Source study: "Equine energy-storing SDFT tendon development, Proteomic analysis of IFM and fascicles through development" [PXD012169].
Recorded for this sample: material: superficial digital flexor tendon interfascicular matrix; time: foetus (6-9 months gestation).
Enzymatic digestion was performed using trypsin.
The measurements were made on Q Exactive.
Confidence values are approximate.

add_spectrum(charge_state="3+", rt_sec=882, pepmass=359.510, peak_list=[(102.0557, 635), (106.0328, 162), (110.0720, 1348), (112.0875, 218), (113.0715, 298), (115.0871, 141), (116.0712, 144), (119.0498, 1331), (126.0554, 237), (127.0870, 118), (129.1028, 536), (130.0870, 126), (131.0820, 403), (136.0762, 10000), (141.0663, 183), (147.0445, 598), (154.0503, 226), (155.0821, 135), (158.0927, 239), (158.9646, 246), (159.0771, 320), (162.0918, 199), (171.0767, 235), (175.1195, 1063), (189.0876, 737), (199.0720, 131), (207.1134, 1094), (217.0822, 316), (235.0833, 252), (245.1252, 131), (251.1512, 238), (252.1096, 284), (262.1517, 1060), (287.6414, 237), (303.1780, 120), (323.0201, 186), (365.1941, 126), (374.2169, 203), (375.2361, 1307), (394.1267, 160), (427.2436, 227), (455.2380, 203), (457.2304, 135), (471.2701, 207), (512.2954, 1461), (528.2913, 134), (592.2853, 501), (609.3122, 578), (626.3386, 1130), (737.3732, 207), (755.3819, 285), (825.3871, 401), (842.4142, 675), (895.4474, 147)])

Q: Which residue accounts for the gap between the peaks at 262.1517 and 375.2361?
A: They sit 113.0844 apart, and that matches leucine or isoleucine (L/I) (residue mass 113.0841).

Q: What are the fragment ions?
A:
102.0557  imm E
110.0720  imm H
112.0875  imm R-NH3
131.0820  AS-CO internal
136.0762  imm Y
141.0663  AS-H2O internal
158.0927  y(1)-NH3
159.0771  AS internal
175.1195  y(1)
189.0876  SE-CO internal
199.0720  SE-H2O internal
207.1134  a(2)
217.0822  SE internal
245.1252  y(2)-NH3
251.1512  HL internal
252.1096  NH internal
262.1517  y(2)
365.1941  NHL internal
375.2361  y(3)
457.2304  y(8)++
512.2954  y(4)
609.3122  y(5)-NH3
626.3386  y(5)
737.3732  y(6)-H2O
755.3819  y(6)
825.3871  y(7)-NH3
842.4142  y(7)
895.4474  y(8)-H2O

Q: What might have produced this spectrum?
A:
* YASENHLSR | 0.99

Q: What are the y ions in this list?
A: y1, y2, y3, y4, y5, y6, y7 and y8.